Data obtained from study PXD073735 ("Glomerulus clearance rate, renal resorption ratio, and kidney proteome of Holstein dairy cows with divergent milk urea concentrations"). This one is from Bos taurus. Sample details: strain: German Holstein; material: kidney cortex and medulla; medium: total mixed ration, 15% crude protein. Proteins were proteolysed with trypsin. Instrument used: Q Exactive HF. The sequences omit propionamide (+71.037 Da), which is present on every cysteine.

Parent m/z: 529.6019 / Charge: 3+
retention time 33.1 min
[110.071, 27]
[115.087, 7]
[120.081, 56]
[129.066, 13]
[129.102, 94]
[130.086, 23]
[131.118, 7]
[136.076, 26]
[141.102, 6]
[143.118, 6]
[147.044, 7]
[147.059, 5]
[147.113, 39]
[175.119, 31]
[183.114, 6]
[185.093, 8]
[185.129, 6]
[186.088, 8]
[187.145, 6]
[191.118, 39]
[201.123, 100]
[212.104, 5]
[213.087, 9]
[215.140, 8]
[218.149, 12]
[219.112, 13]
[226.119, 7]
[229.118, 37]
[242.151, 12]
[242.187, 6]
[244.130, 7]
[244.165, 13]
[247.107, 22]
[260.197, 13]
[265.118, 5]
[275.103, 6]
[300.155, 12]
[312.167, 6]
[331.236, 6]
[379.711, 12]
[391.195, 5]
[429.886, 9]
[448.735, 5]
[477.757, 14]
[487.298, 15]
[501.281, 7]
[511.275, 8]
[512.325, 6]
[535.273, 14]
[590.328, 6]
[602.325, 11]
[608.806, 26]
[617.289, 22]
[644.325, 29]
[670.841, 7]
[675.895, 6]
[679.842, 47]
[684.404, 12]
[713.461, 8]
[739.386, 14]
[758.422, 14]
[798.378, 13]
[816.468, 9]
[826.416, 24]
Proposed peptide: DLAAFDKSHDQAIR, very strong, 99%
Modified residues: none
Elemental formula: C68H107N21O23
Intensity explained: 51%
Backbone bonds with an ion: 10 of 13
Organism: Bos taurus
Measured neutral mass: 1585.784 Da
Assigned peaks:
175.119: y1
487.298: y4
602.325: y5
739.386: y6
826.416: y7
477.757: y8++
535.273: y9++
608.806: y10++
644.325: y11++
429.886: y11+++
679.842: y12++
229.118: b2
300.155: b3
670.841: y12-H2O++
201.123: a2
185.129: internal LA
191.118: internal AF-CO
219.112: internal AF
244.130: internal DK
391.195: internal FDK
110.071: imm H
120.081: imm F